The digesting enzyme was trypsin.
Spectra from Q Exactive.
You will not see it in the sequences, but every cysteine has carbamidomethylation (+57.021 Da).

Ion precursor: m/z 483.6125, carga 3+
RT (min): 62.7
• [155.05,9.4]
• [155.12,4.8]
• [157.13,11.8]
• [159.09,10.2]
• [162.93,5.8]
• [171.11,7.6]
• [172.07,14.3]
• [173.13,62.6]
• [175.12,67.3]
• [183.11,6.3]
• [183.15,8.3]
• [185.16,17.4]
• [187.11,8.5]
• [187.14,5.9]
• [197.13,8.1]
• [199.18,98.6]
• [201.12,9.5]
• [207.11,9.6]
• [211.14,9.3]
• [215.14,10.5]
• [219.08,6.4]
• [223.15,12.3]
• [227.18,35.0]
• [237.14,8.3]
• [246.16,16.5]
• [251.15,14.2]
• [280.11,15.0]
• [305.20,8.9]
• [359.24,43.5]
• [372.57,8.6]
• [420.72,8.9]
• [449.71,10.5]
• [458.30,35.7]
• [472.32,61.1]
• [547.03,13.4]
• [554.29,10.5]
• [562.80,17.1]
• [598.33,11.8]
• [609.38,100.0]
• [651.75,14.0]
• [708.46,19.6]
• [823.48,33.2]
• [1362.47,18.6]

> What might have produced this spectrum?
LLVGNEDVHIIAR
Confidence in the match: 99%

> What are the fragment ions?
y5 at 609.38, a2 at 199.18, y1 at 175.12, y4 at 472.32, y3 at 359.24, b2 at 227.18, y7 at 823.48, y6 at 708.46, y2 at 246.16, int. GN at 172.07, int. HI at 251.15, int. HI-CO at 223.15, y5²⁺ at 305.20, int. VH at 237.14